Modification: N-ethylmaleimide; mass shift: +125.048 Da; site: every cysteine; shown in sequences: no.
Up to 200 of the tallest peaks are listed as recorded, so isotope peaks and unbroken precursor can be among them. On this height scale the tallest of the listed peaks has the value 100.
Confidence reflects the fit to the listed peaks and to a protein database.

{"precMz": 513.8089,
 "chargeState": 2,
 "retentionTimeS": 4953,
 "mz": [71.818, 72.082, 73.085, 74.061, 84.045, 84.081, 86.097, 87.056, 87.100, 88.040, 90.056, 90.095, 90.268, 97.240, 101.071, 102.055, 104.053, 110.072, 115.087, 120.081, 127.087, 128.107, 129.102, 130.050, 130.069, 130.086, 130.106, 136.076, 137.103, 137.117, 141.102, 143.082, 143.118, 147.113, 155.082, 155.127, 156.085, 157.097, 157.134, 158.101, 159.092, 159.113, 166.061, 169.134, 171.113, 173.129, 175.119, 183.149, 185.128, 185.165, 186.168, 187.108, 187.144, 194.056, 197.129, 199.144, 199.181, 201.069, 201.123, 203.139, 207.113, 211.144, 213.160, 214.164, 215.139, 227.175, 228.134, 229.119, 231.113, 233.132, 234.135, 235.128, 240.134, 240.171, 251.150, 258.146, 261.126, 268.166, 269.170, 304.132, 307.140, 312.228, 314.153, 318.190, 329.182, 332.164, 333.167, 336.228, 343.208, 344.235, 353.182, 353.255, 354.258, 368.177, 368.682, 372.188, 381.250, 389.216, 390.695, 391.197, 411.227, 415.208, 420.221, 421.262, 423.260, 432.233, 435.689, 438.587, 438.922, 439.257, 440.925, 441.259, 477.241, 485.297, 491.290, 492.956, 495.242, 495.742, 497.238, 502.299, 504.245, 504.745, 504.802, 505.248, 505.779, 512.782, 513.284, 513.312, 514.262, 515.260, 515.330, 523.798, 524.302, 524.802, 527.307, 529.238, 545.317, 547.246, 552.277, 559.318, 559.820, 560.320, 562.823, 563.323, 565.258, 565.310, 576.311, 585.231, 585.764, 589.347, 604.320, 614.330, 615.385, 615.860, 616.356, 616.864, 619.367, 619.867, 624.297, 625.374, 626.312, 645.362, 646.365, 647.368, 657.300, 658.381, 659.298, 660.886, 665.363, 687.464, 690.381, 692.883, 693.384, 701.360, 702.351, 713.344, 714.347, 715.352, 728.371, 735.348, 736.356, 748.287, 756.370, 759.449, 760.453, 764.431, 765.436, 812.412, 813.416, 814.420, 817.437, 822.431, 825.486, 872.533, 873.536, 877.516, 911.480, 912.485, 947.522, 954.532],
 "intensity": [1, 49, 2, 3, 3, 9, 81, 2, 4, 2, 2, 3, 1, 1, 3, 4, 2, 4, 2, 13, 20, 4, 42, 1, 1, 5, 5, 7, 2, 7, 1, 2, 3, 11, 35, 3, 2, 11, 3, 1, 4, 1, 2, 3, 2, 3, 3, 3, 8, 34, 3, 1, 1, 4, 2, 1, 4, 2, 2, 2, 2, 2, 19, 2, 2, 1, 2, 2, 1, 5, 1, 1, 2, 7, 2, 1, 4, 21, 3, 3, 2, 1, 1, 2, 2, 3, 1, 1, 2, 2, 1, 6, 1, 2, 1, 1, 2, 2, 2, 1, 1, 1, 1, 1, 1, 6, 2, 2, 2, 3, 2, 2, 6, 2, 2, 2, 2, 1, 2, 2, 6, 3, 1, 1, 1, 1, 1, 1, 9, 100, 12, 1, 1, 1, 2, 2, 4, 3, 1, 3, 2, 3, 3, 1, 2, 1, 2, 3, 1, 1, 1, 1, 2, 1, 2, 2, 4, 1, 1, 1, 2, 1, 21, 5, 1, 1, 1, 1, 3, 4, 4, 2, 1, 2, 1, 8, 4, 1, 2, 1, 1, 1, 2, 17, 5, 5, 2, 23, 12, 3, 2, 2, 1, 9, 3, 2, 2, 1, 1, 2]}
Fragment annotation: 155.13 -> y1 +K[Label:13C(6)15N(2)], 318.19 -> y2 +Y, 432.23 -> y3 +N, 545.32 -> y4 +I, 646.37 -> y5 +T, 759.45 -> y6 +I, 872.53 -> y7 +L, 485.30 -> y8++ +P, 155.08 -> b2 +GP, 268.17 -> b3 +L, 381.25 -> b4 +I, 137.12 -> y1-H2O, 415.21 -> y3-NH3, 527.31 -> y4-H2O, 127.09 -> a2, 240.17 -> a3, 353.26 -> a4, 504.80 -> prec-H2O++, 329.18 -> internal TIN, 391.20 -> internal INY, 74.06 -> Imm-T, 86.10 -> Imm-L/I, 87.06 -> Imm-N, 136.08 -> Imm-Y, 87.10 -> Imm-L/I M+1, 156.09 -> b2 M+1, 269.17 -> b3 M+1, 354.26 -> a4 M+1, 647.37 -> y5 M+1, 760.45 -> y6 M+1, 873.54 -> y7 M+1
Best candidate: GPLITINYK[Label:13C(6)15N(2)]
Estimated probability: 0.99
Mods: a heavy SILAC label on K9
Chemical formula: C42[13C]6H79N9[15N]2O13
Monoisotopic mass: 1025.6001 Da
Mass error: +3.1 ppm
Intensity explained: 30%
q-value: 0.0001
Observed mass: 1025.603 Da

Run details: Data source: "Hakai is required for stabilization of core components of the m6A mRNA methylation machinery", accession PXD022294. The sample was obtained from Drosophila melanogaster. Sample details: strain: S2R+; material: cells; silac mix: Hakai knockdown (heavy) vs lacZ control knockdown (light), forward. The proteins were cleaved with trypsin. Acquired on Q Exactive Plus with HCD.